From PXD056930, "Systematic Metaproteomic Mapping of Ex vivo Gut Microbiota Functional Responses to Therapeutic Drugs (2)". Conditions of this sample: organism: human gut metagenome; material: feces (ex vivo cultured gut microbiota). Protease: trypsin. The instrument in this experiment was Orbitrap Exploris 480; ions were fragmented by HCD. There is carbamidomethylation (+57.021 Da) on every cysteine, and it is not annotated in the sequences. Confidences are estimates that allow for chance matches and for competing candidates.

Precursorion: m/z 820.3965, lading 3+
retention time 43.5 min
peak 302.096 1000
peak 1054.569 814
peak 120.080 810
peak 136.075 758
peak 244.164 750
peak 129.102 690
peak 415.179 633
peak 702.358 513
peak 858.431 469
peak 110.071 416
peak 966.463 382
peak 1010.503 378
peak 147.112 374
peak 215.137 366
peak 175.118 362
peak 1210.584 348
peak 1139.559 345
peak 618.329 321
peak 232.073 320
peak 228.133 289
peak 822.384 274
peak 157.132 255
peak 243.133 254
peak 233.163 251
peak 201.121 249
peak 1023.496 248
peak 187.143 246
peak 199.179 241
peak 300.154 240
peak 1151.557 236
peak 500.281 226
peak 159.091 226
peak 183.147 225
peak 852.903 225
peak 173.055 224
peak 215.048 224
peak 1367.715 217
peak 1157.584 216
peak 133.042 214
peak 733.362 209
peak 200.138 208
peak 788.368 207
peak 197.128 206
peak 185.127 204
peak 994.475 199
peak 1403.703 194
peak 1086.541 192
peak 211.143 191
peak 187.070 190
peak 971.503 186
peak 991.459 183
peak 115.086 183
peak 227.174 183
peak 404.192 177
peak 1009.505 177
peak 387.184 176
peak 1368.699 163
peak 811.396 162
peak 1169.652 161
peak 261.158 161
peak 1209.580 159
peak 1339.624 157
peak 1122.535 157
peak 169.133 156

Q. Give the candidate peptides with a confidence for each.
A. N[+0.9840]GELINLEGDPDHPVNLGGLCPK (very strong)

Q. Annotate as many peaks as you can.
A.
b3: 302.096
y10: 1054.569
y2: 244.164
y1-H2O: 129.102
b4: 415.179
y13++: 702.358
imm H: 110.071
y18++: 966.463
y1: 147.112
internal LGG: 228.133
internal GEL: 300.154
y16++: 852.903
b2: 173.055
imm C(cam): 133.042
y15++: 788.368
y13: 1403.703
y3: 404.192
a4: 387.184